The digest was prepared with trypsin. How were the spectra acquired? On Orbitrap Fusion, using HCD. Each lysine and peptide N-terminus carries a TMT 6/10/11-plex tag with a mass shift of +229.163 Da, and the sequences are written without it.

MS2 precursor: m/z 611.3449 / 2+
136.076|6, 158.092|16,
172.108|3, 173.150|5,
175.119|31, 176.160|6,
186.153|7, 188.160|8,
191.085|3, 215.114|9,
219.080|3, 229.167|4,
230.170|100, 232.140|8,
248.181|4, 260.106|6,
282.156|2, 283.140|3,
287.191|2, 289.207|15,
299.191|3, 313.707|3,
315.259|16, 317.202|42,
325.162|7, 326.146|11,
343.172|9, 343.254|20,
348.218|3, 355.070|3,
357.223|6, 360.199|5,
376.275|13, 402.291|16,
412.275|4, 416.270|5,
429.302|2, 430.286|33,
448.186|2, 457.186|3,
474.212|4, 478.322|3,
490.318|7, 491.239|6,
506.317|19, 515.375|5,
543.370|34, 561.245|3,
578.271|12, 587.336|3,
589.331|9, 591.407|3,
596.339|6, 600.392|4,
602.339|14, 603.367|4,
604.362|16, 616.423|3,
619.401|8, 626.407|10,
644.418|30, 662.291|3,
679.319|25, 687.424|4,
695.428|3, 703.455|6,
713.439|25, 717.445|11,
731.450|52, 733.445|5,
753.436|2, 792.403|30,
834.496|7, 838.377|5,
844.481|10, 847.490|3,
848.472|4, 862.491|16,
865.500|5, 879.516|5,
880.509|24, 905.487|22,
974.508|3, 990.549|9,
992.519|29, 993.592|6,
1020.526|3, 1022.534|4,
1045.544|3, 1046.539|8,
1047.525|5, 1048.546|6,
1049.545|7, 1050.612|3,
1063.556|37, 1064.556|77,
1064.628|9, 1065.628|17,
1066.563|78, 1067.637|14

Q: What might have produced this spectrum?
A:
1. SILTSMQGR (confident)

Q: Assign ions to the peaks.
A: 230.170 (intact tag) | 731.450 (b5) | 317.202 (b1) | 543.370 (b3) | 430.286 (b2) | 175.119 (y1) | 792.403 (y7) | 644.418 (b4) | 713.439 (b5-H2O) | 679.319 (y6) | 905.487 (y8) | 862.491 (b6) | 158.092 (y1-NH3) | 402.291 (a2) | 289.207 (a1) | 602.339 (p-H2O^2) | 578.271 (y5) | 626.407 (b4-H2O) | 844.481 (b6-H2O) | 990.549 (b7) | 343.172 (y3-NH3) | 215.114 (y2-NH3) | 232.140 (y2) | 834.496 (a6) | 491.239 (y4) | 703.455 (a5) | 260.106 (internal MQ) | 360.199 (y3) | 515.375 (a3) | 412.275 (b2-H2O) | 474.212 (y4-NH3) | 662.291 (y6-NH3) | 561.245 (y5-NH3) | 191.085 (internal SM-CO) | 616.423 (a4) | 219.080 (internal SM) | 448.186 (internal TSMQ)

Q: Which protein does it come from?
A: GM04645p (Ugt302C1, Q9VGT3), residues 78 to 86.

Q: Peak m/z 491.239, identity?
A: m/z 491.239 represents y4, namely the last 4 residues (MQGR), charge 1+.

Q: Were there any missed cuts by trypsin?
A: No missed cleavages.

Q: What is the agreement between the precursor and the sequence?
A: The theoretical value, m/z 611.3448, yields a relative error of +0.2 ppm.